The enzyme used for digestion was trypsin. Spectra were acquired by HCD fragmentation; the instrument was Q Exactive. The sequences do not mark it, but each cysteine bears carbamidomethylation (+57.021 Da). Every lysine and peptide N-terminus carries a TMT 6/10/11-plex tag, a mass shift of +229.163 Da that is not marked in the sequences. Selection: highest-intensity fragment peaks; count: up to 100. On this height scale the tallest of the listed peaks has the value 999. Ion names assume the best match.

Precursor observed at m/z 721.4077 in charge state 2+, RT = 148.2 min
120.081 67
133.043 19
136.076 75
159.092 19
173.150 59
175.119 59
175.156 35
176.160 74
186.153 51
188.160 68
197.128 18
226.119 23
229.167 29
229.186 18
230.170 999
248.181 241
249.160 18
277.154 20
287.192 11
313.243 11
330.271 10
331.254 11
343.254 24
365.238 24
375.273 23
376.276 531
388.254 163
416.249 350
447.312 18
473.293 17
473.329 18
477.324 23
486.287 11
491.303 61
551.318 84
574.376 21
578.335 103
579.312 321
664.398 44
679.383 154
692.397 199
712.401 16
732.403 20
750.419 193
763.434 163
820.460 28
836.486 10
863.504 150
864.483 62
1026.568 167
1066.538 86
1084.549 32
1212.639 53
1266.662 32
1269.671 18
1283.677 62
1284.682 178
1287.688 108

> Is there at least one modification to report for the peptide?
No, none to report.

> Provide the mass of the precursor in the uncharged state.
1440.801 Da, i.e. (m/z − 1.00728) × 2.

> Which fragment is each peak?
136.076 immonium Y; 159.092 immonium W; 230.170 cleaved tag; 249.160 internal YL-CO; 277.154 internal YL; 376.276 y1; 388.254 a1; 416.249 b1; 473.293 y2-H2O; 491.303 y2; 551.318 a2; 578.335 y3; 579.312 b2; 664.398 a3; 679.383 y4; 692.397 b3; 712.401 parent-H2O^2+; 732.403 y5-H2O; 750.419 y5; 763.434 b4; 836.486 a5; 863.504 y6; 864.483 b5; 1026.568 y7; 1066.538 b7

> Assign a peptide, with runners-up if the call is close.
WYLATSDK
Confidence: 0.99

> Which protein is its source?
AP-1 complex subunit sigma-1A (AP1S1, P61966), residues 19 to 26.

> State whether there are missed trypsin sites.
Count: 0.